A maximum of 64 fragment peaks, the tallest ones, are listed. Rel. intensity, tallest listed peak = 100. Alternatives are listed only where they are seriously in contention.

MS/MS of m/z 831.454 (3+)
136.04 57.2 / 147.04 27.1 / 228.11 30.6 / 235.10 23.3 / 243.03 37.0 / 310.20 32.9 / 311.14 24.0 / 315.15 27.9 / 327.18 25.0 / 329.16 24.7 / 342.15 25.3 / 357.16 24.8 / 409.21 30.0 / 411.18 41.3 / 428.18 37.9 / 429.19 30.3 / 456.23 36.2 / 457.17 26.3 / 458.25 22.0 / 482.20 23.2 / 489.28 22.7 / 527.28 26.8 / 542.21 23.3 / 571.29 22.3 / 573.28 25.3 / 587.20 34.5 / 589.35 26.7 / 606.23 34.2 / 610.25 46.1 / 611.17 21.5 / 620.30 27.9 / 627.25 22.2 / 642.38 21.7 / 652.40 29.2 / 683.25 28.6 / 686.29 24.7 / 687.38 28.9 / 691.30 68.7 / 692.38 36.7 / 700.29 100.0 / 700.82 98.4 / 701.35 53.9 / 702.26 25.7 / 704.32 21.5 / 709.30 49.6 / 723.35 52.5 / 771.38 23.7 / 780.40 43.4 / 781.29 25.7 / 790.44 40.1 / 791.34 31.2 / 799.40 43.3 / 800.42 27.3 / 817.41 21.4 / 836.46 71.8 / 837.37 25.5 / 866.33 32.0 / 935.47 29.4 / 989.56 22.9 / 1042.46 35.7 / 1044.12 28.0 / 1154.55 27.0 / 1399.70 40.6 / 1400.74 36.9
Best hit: VEGGIFTIYIPPSEAQVAFNLVK, good, 90%
Chemical formula: C118H182N26O33; Share of listed intensity explained: 34%; Backbone bonds with an ion: 9 of 22; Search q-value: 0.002; Protein's organism: Trichodesmium erythraeum
Peak labels:
136.04 → Y immonium
147.04 → y1
228.11 → y2-H2O
315.15 → a4
342.15 → y3-NH3
409.21 → b8²⁺
456.23 → b5
620.30 → y5
686.29 → b7-H2O
691.30 → y6
692.38 → y6 M+1
700.29 → y13²⁺
704.32 → b7
790.44 → y7
799.40 → b8-H2O
800.42 → b8-H2O M+1
817.41 → b8
989.56 → y9
1399.70 → y13
1400.74 → y13 M+1

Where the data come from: organism=Trichodesmium erythraeum IMS101. Conditions of this sample: strain: IMS101. Digested with trypsin. Which instrument? Orbitrap Fusion. Fragment tolerance: 0.5 m/z.